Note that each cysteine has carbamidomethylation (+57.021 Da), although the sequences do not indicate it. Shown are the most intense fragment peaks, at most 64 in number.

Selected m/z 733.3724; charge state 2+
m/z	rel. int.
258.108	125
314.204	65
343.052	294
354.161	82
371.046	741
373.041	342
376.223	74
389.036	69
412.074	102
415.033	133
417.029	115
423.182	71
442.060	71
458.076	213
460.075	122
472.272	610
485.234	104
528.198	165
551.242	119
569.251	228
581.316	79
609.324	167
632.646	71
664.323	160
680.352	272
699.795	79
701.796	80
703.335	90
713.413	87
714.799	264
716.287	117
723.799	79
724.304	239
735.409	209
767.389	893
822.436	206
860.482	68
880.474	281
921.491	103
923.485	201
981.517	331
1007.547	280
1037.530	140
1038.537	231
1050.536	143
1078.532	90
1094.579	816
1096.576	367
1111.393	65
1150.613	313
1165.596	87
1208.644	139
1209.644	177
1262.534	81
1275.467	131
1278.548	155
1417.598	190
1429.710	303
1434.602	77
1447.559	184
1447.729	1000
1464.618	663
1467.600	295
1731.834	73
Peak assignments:
609.324  y5+
680.352  y6+
767.389  y7+
880.474  y8+
981.517  y9+
1208.644  y11+
258.108  b2+
485.234  b4+
1078.532  y10-NH3+
354.161  b3-NH3+
569.251  b5-NH3+
1209.644  y11+ isotope
Putative peptide: QELNTLSASFLDK - near certain, 99%
Calculated mass: 1464.7460 Da | Intensity explained: 21% | Bonds covered: 6 of 12 | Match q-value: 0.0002 | Observed mass: 1464.730 Da | Order taken from the database: Q1-E2, L3-N4, S9-K13

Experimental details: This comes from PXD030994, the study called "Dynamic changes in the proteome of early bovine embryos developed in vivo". Origin (species): Bos taurus. The study follows proteome changes across preimplantation development of bovine embryos produced in vivo in superovulated, inseminated donor cows. Pools of embryos at successive stages (8-12 cell, morula, compact morula, blastocyst in these runs) were compared by label-free spectral counting, with pairwise comparisons between consecutive stages. Sample details: strain: Holstein (donor dams); material: pooled embryos; setting: developed in vivo; time: 8-12 cell stage. Proteins were proteolysed with trypsin. Instrument = timsTOF Pro.